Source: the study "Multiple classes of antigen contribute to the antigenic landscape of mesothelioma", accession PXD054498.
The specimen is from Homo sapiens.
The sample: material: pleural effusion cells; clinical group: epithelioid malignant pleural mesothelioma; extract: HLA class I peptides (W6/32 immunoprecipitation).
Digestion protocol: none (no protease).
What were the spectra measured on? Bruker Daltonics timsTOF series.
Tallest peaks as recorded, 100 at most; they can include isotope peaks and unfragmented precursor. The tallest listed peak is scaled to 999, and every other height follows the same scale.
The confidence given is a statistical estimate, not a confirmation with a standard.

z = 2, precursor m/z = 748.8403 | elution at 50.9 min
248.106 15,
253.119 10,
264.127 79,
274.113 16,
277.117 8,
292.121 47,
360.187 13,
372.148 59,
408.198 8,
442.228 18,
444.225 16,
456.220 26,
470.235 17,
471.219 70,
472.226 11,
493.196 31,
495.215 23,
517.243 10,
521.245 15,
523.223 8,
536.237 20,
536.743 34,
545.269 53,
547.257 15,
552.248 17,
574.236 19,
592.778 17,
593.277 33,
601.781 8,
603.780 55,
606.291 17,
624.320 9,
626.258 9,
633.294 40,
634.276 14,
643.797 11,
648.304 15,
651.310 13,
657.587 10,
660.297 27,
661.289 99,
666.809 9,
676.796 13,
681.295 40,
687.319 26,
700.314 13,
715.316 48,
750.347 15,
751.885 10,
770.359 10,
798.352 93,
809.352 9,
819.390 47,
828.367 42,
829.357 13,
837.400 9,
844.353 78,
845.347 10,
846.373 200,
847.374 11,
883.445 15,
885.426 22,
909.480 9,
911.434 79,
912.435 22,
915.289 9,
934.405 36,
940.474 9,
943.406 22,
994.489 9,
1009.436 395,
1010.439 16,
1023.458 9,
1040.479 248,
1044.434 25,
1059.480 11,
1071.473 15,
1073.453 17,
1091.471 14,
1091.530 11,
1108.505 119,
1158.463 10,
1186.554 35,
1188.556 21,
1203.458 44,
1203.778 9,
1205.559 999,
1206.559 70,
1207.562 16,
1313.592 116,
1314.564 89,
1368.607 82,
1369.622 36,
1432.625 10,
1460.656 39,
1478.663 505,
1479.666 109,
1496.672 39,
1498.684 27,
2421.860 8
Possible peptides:
1. QYPVYWDHLEF - 99%
Mods: none | Precursor mass error: -7.5 ppm | Intensity explained: 55% | Backbone bonds with an ion: 8 of 10 | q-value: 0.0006 | Taxon: Homo sapiens | Precursor neutral mass: 1495.666 Da
Fragment assignments: 277.117 y2-H2O, 360.187 internal-YPV, 470.235 b4-H2O, 471.219 b4-NH3, 472.226 b4-NH3 M+1, 495.215 internal-DHLE, 536.237 b8-H2O^2, 545.269 y4, 552.248 internal-WDHL, 592.778 b9-H2O^2, 601.781 b9^2, 633.294 b5-H2O, 651.310 b5, 660.297 y5, 661.289 internal-PVYWD, 798.352 internal-PVYWDH, 828.367 y6-H2O, 829.357 y6-H2O M+1, 846.373 y6, 847.374 y6 M+1, 934.405 b7-H2O, 1009.436 y7, 1010.439 y7 M+1, 1108.505 y8, 1205.559 y9, 1206.559 y9 M+1, 1207.562 y9 M+2, 1313.592 b10-H2O, 1314.564 b10-NH3, 1368.607 y10, 1369.622 y10 M+1, 1496.672 precursor